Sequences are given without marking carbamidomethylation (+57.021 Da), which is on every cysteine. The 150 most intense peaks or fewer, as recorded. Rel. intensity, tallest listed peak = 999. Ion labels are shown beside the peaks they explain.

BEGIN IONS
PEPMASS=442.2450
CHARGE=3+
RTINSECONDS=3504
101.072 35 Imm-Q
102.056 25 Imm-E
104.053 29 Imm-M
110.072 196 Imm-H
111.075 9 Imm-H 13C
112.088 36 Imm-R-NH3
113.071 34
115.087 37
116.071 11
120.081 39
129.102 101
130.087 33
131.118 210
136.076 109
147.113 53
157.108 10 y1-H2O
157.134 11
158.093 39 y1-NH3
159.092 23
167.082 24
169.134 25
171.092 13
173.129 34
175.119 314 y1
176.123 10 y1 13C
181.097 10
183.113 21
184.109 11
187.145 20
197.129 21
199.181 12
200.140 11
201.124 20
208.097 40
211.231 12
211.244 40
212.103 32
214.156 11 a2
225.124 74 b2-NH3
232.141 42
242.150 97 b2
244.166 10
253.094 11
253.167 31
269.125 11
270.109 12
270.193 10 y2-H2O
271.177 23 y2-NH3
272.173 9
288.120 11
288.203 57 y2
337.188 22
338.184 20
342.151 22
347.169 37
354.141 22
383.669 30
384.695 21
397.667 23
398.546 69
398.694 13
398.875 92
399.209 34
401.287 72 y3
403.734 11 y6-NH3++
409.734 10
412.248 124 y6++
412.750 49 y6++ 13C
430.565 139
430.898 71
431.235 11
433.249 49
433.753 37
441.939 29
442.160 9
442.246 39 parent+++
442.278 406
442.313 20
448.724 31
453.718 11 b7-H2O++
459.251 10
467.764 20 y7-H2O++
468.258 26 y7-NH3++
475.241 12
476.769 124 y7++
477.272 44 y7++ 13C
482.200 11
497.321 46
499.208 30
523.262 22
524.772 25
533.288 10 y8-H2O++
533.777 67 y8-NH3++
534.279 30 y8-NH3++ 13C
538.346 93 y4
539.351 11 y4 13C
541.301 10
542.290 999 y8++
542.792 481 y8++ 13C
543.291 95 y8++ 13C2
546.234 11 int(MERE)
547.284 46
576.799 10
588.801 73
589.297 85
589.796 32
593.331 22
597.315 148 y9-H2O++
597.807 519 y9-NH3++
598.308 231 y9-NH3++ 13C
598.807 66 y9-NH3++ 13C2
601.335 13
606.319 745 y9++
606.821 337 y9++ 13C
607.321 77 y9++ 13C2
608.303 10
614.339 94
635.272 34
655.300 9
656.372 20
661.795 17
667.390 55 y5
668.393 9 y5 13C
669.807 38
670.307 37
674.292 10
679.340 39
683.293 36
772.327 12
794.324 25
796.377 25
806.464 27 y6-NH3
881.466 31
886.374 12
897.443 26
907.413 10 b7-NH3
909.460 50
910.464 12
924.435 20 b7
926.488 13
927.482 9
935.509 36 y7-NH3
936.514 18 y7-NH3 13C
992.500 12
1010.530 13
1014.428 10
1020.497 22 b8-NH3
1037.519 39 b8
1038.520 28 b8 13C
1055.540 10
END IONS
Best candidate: LQMEREHLLR
P(correct): 99%
Other candidates: none
PTMs: none
Monoisotopic mass: 1323.7081 Da
Protein: Guanylate-binding protein 6 (GBP6, Q6ZN66)
Protein positions: 534-543
Taxon: Homo sapiens

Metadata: Sample species: Homo sapiens. The sample: material: stimulated saliva; extract: LysC and trypsin digest; method: nano-LC C18 reversed phase, Q Exactive HF, top12 DDA HCD. Peptides were generated by digestion with trypsin. The method of fragmentation was HCD.